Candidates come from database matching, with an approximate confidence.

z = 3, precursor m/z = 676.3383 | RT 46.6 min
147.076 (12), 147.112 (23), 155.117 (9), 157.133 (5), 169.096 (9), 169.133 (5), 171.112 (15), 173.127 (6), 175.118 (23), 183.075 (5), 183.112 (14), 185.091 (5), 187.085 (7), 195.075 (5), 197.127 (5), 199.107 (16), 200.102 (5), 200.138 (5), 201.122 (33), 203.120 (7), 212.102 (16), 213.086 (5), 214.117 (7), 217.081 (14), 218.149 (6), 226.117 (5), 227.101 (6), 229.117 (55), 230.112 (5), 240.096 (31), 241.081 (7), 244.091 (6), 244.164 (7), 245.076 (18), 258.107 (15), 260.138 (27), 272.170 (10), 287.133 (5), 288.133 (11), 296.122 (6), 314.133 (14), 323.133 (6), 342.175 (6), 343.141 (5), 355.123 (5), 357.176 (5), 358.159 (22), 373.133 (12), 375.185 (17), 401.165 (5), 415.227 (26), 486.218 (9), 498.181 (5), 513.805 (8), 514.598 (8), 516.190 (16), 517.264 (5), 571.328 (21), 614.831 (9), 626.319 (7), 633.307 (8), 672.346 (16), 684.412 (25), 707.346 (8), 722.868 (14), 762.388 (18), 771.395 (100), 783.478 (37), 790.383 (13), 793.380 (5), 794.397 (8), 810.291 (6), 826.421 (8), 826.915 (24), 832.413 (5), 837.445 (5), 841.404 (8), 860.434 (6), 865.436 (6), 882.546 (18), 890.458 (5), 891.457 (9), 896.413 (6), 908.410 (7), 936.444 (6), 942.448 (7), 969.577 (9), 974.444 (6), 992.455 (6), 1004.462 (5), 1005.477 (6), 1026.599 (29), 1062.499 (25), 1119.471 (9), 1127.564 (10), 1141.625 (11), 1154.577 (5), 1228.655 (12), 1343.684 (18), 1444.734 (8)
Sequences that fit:
- LDEQPTDSDGSVVLRPGNK 0.99
Mods: none
Monoisotopic mass: 2025.9967 Da
Precursor mass error: -1.8 ppm
Bonds covered: 15 of 18
Source protein: Thioredoxin-interacting protein (TXNIP, A0A671WEV4)
Residues: 80-98
Neutral mass: 2025.993 Da
Stretches of unproven order: L1-D2, P16-N18
Peak identities: y1 147.112, int PT-CO 171.112, int PT 199.107, a2 201.122, int TD 217.081, int QP 226.117, b2 229.117, int EQ-CO 230.112, int EQ-H2O 240.096, int DE 245.076, int EQ 258.107, int PTD-H2O 296.122, int PTD 314.133, int DEQ-H2O 355.123, b3 358.159, int DEQ 373.133, int PTDS 401.165, y4 415.227, b4 486.218, y10^2+ 513.805, int PTDSD 516.190, y5 571.328, y12^2+ 614.831, y13^2+ 672.346, y6 684.412, y14^2+ 722.868, y15-H2O^2+ 762.388, y15^2+ 771.395, y7 783.478, y16-H2O^2+ 826.421, y16-NH3^2+ 826.915, y8 882.546, y9 969.577, y10 1026.599, y11 1141.625, y12 1228.655, y13 1343.684, y14 1444.734

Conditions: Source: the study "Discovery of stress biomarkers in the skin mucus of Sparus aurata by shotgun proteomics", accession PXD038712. The sample was taken from Sparus aurata. The sample: material: skin mucus; treatment: hypoxia. The sample was digested using trypsin. Mass spectrometer used: Q Exactive.